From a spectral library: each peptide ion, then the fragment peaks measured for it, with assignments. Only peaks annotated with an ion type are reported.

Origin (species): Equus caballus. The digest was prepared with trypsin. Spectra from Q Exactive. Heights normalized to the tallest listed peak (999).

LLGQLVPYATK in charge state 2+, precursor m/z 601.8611
130.086	140	y1-NH3
136.076	125	imm(Y)
147.113	261	y1
186.087	388	int. GQ
199.181	901	a2
227.176	298	b2
230.150	100	y2-H2O
233.129	136	int. PY-CO
248.161	227	y2
261.123	189	int. PY
299.171	403	int. LGQ
319.198	204	y3
332.161	244	int. PYA
433.209	113	int. PYAT
482.261	77	y4
561.304	111	y5-H2O
579.314	999	y5
678.383	172	y6
791.467	83	y7
976.544	115	y9
Match probability: 99%

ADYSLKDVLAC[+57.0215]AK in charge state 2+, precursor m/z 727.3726
130.087	153	y1-NH3
133.043	136	imm(C(cam))
136.076	999	imm(Y)
147.113	251	y1
159.076	57	a2
187.072	131	b2
200.139	59	y2-H2O
201.123	57	y2-NH3
204.081	56	int. AC[+57.0215]-CO
218.150	224	y2
232.075	74	int. AC[+57.0215]
233.092	65	int. YS-H2O
242.187	63	int. LK
251.103	148	int. YS
328.187	77	int. DVL
350.135	91	b3
378.181	278	y3
399.224	58	int. DVLA
419.156	176	b4-H2O
437.167	118	b4
449.218	252	y4
562.302	155	y5
661.371	110	y6
776.398	262	y7
793.373	59	b7
892.443	85	b8
904.492	204	y8
1017.580	58	y9
Match probability: 99%

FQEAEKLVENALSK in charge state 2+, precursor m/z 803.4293
130.086	378	y1-NH3
147.113	573	y1
216.135	245	y2-H2O
234.145	682	y2
259.108	423	b2-NH3
276.134	999	b2
347.230	234	y3
405.177	338	b3
661.350	275	y6
760.419	233	y7
873.505	282	y8
1001.604	210	y9
Match probability: 99%